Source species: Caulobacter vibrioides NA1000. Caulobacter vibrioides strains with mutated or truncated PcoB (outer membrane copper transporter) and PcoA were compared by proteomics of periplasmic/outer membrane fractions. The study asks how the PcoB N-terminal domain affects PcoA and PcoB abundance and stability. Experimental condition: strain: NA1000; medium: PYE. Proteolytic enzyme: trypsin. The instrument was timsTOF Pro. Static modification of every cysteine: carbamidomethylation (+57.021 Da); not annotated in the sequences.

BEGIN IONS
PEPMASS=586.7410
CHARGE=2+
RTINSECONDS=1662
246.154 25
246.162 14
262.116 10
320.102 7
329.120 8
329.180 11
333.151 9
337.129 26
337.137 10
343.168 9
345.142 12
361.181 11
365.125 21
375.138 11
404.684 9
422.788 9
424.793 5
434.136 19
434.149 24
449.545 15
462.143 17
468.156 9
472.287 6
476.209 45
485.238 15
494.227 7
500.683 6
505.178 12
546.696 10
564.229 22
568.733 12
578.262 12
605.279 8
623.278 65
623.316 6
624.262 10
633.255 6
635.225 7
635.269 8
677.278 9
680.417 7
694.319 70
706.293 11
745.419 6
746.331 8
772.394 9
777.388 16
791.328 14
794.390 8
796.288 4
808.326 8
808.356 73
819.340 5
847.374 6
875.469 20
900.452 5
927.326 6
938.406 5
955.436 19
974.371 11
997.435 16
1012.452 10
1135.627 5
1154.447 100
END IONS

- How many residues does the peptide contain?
  10 residues in total.

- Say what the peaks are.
  246.15 is y2, 262.12 is int FN, 337.13 is a3, 343.17 is y3-H2O, 361.18 is y3, 365.13 is b3, 404.68 is y7^2+, 462.14 is b4-NH3, 476.21 is y4, 605.28 is y5-H2O, 623.28 is y5, 677.28 is y6-NH3, 694.32 is y6, 791.33 is y7-NH3, 808.36 is y7, 927.33 is b8, 938.41 is y8-NH3, 955.44 is y8, 1012.45 is y9

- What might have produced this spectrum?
  1. CGFNAFDDAR - high

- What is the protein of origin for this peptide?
  NADH-quinone oxidoreductase subunit A (nuoA, A0A0H3C814), residues 47 to 56.

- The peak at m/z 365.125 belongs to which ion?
  m/z 365.125 is labelled b3, which refers to the first 3 residues (CGF), charge 1+.

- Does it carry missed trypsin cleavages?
  Zero missed sites.